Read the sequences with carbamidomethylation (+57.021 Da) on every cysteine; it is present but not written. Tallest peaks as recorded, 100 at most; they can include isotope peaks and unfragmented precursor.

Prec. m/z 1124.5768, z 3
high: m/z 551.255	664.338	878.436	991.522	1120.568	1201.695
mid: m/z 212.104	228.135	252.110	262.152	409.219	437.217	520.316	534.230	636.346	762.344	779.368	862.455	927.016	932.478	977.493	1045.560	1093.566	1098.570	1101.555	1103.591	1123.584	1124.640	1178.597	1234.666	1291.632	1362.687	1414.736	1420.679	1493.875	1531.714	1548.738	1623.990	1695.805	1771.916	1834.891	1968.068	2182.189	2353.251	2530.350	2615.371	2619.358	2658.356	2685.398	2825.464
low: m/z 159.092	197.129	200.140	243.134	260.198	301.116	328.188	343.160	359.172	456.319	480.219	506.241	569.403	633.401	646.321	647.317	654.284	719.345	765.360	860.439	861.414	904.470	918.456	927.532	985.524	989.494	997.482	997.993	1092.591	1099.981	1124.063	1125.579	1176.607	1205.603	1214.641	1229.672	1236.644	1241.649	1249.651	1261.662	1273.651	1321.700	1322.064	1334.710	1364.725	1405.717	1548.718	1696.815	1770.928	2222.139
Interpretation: GNEQFINAAKIITHPNFNGNTLDNDIM[Oxidation]LIK
Certainty: 0.70
Neutral mass: 3370.709 Da
Peaks accounted for: [(260.198, "y2"), (520.316, "y4"), (633.401, "y5"), (862.455, "y7"), (977.493, "y8"), (1362.687, "y12"), (1834.891, "y16"), (1249.651, "y22++"), (301.116, "b3"), (456.319, "y4-CH4SO"), (569.403, "y5-CH4SO"), (1205.603, "y21-NH3++")]

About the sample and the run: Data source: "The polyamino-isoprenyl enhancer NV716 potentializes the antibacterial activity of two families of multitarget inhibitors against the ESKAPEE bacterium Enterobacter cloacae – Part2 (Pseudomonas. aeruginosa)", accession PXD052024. organism=Pseudomonas aeruginosa BWHPSA046. Target proteins of the cyclophostin/cyclipostin analog inhibitor probe CyC32yne were captured from a total lysate of Pseudomonas aeruginosa PAO1 by click-chemistry activity-based protein profiling. Probe-treated lysate was compared with a DMSO control lysate by label-free proteomics. Sample details: strain: PAO1; material: total cell lysate; extract: streptavidin enrichment of desthiobiotin-clicked proteins. Protease for the digest: trypsin. The measurements were made on Q Exactive Plus. Fragment peaks have been charge-reduced to 1+ wherever their charge could be determined.